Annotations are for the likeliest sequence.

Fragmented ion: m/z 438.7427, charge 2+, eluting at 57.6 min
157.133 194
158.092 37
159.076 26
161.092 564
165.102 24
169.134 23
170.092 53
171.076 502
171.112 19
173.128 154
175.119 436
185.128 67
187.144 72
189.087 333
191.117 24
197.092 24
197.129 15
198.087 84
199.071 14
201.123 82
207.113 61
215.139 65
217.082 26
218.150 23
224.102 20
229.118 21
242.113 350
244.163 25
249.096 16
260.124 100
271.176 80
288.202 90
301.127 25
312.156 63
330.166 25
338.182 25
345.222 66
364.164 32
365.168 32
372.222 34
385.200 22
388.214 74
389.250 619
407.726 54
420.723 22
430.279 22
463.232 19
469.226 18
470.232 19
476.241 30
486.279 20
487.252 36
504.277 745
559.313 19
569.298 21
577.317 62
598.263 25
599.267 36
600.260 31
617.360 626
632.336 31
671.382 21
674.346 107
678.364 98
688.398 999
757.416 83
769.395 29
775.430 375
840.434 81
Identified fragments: y1 = 175.119; y2 = 288.202; y3 = 389.250; y4 = 504.277; y5 = 617.360; y6 = 688.398; y7 = 775.430; y7^2 = 388.214; b2 = 189.087; b3 = 260.124; y1-NH3 = 158.092; y2-NH3 = 271.176; y3-NH3 = 372.222; y4-NH3 = 487.252; y7-H2O = 757.416; b2-H2O = 171.076; b3-H2O = 242.113; a2 = 161.092; AI-CO internal = 157.133; SA internal = 159.076; AI internal = 185.128; TL-CO internal = 187.144; TL-H2O internal = 197.129; DT-H2O internal = 199.071; ID-CO internal = 201.123; TL internal = 215.139; DT internal = 217.082; ID internal = 229.118; IDT-H2O internal = 312.156; IDT internal = 330.166
Proposed peptide: TSAIDTLR (almost certain, 99%)
Calculated mass: 875.4712 Da
Error: -0.5 ppm
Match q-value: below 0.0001
Protein: site-specific DNA-methyltransferase (adenine-specific) (PA2735, Q9I0A7)
Location: 525-532
Residues whose order the peaks leave open: none

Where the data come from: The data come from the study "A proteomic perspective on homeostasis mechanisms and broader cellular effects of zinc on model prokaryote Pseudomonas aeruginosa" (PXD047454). The sample derives from Pseudomonas aeruginosa PAO1. Proteins were subjected to digestion with trypsin. Mass spectrometer: Q Exactive.